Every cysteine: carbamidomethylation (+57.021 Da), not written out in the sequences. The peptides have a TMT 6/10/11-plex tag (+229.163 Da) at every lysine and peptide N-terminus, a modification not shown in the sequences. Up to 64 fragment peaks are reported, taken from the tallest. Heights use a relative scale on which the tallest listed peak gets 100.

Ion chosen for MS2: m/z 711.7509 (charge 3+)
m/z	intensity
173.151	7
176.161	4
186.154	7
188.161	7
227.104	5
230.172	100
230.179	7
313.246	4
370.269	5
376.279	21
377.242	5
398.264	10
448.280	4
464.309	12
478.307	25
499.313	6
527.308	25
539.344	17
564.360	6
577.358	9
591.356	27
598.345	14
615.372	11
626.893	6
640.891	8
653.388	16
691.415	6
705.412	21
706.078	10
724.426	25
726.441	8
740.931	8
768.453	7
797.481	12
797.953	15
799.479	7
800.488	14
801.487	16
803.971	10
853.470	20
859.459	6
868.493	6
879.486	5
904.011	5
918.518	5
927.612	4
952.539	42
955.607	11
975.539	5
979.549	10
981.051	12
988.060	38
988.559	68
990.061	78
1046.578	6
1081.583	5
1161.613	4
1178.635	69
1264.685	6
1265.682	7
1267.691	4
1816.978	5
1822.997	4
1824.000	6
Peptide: PAEAKPEVEANYK (confidence 99%)
Formula: C88[13C]12H160N19[15N]3O28 | Theoretical neutral mass: 2132.2086 Da | Share of listed intensity explained: 57% | Species: Desulfitobacterium hafniense
Ions assigned: internal-PE 227.10, intact tag 230.17, a(2) 370.27, y(1) 376.28, b(2) 398.26, b(5)++ 478.31, a(3) 499.31, b(3) 527.31, y(2) 539.34, b(7)++ 591.36, b(4) 598.35, b(8)++ 640.89, y(3) 653.39, b(9)++ 705.41, precursor-NH3+++ 706.08, y(4) 724.43, b(10)++ 740.93, y(9)++ 768.45, b(11)++ 797.95, y(10)++ 803.97, y(5) 853.47, y(11)++ 868.49, b(12)++ 879.49, y(12)++ 904.01, a(5) 927.61, y(6) 952.54, b(5) 955.61, y(7) 1081.58, y(8)-NH3 1161.61, y(8) 1178.64

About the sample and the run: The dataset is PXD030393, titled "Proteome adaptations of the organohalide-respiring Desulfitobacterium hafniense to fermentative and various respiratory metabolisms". The biological source of the sample is Desulfitobacterium hafniense DCB-2. Recorded for this sample: strain: DCB-2; material: cells; extract: OFF-Gel peptide fraction; fraction: 03. Enzyme: trypsin. Acquired on Orbitrap Fusion Lumos with HCD.